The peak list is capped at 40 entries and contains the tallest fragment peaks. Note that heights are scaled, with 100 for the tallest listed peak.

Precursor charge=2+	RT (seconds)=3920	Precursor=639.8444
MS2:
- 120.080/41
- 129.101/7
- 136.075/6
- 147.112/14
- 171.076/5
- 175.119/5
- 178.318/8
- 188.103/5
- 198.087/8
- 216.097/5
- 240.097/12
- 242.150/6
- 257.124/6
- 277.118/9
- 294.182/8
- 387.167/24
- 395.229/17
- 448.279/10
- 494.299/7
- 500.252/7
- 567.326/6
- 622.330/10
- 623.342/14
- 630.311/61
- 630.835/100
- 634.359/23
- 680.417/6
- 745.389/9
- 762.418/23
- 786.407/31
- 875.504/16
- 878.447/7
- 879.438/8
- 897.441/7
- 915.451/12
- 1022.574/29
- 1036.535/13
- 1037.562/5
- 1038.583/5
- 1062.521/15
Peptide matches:
1. QQFLQWSTIK, almost certain
Mods: none
Formula: C60H91N15O16
Matched intensity: 37%
Backbone bonds with an ion: 6 of 9
Precursor neutral mass: 1277.674 Da
Identified fragments: Imm-F at 120.080, y1-H2O at 129.101, y1 at 147.112, b2-NH3 at 240.097, int. LQ at 242.150, b2 at 257.124, b3-NH3 at 387.167, y4 at 448.279, b4-NH3 at 500.252, y5 at 634.359, y6-NH3 at 745.389, y6 at 762.418, y7 at 875.504, y8 at 1022.574
Probably mixed in: QSFEYEVTFK, 2+, precursor 639.30. Ions: b2 at 216.097, y2 at 294.182, y3 at 395.229, y4 at 494.299, y5 at 623.342, y6 at 786.407, y7 at 915.451, y8 at 1062.521

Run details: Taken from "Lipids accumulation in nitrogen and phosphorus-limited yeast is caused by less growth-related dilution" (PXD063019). Species listed for the study: Yarrowia lipolytica and Rhodotorula toruloides. The sample: strain: IFO0880; material: cells; method: label-free data-dependent acquisition, Orbitrap Fusion Lumos. The protease here was trypsin. The method of fragmentation was HCD.